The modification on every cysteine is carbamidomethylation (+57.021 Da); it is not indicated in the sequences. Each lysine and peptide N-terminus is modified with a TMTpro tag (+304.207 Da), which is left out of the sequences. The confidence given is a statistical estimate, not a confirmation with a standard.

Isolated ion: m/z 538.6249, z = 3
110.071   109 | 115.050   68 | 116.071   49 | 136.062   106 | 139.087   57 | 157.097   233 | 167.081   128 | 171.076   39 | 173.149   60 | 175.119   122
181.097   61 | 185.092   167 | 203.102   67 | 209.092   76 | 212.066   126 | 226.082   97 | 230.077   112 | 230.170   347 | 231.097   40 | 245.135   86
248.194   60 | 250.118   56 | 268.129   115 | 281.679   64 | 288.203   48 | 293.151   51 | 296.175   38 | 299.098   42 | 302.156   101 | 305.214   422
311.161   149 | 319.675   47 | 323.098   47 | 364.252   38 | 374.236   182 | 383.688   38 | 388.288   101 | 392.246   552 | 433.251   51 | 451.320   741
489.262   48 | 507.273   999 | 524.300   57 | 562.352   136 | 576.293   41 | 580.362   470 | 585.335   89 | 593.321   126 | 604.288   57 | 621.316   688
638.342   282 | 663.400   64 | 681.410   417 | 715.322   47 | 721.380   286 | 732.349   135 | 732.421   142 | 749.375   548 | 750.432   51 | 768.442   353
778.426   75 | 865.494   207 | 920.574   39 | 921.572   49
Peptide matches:
  SDNQPSTEK 0.99
Formula: C55[13C]14H114N14[15N]4O25
Precursor mass error: -1.5 ppm
Backbone bonds with an ion: 8 of 8
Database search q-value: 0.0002
From protein: Nesprin-2 (SYNE2, Q8WXH0)
Position in protein: 1073-1081
Taxon: Homo sapiens
Labelled peaks: 157.097: PS-CO internal | 167.081: PS-H2O internal | 185.092: PS internal | 203.102: TE-CO internal | 230.077: DN internal | 231.097: TE internal | 281.679: y2-H2O 2+ | 305.214: intact tag | 364.252: a1 | 392.246: b1 | 433.251: y5 2+ | 451.320: y1 | 489.262: b2-H2O | 507.273: b2 | 562.352: y2-H2O | 580.362: y2 | 593.321: a3 | 604.288: b3-NH3 | 621.316: b3 | 663.400: y3-H2O | 681.410: y3 | 721.380: a4 | 732.349: b4-NH3 | 749.375: b4 | 750.432: y4-H2O | 768.442: y4 | 865.494: y5

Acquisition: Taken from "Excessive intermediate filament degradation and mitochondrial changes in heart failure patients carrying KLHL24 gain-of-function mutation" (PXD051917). Sample origin: Homo sapiens. Enzyme: trypsin. Instrument used: Orbitrap Exploris 480. Fragmentation used: HCD.